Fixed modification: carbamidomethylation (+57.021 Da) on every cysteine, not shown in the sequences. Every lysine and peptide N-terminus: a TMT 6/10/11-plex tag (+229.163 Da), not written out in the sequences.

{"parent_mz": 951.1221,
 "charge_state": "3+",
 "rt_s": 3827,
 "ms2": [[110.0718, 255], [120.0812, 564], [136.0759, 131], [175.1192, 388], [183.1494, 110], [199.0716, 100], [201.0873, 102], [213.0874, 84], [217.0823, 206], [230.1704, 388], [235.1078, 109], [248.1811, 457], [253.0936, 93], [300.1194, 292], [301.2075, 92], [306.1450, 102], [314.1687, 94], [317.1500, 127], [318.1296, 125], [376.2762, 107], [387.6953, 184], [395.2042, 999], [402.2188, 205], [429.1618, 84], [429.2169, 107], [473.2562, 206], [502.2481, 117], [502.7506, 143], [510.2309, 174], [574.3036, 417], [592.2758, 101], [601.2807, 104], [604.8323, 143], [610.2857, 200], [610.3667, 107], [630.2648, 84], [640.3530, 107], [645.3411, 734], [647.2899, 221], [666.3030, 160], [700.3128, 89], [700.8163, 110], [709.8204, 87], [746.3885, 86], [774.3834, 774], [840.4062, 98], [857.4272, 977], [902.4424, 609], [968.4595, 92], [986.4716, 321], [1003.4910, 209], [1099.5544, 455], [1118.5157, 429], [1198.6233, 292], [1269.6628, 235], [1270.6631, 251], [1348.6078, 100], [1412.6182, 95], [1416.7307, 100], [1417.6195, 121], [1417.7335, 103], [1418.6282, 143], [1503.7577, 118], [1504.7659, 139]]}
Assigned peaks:
y1	175.12
y3	395.20
y4	510.23
y5	647.29
y7	857.43
y7++	429.22
y8	986.47
y9	1099.55
y10	1198.62
y11	1269.66
y12	1416.73
y13	1503.76
b2	402.22
b3	473.26
b4	574.30
b5	645.34
b6	774.38
b7	902.44
b8	1003.49
b9	1118.52
b11	1348.61
y5-NH3	630.26
y7-NH3	840.41
y8-H2O	968.46
b12-H2O	1417.62
a6	746.39
internal TD-H2O	199.07
internal AE	201.09
internal TD	217.08
internal SF	235.11
internal HD	253.09
internal TDT-H2O	300.12
internal SFA	306.15
internal TDT	318.13
immonium H	110.07
immonium F	120.08
immonium Y	136.08
cleaved tag	230.17
y11 M+1	1270.66
y12 M+1	1417.73
b12-H2O M+1	1418.63
y13 M+1	1504.77
Rank 1: GDATAEQTDTESFAVLEPIHDGYR [0.99]
Modifications: only the fixed ones | Precursor mass error: -2.3 ppm | Explained intensity: 80% | Backbone bonds with an ion: 19 of 23 | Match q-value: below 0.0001 | Organism: Synechococcus elongatus | Precursor neutral mass: 2850.344 Da | Residues the ladder does not order: G1-D2, T10-E11, P18-I19, G22-Y23

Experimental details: Sampled organism(s): Synechococcus elongatus PCC 7942 = FACHB-805. The sample: strain: PCC 7942; method: TMT labelling, nanoLC-MS/MS Q Exactive HF-X, HCD DDA; mixed conditions: uninduced, 2 h induced, 4 h induced degron system (3 replicates each). Peptides were produced with trypsin as the protease.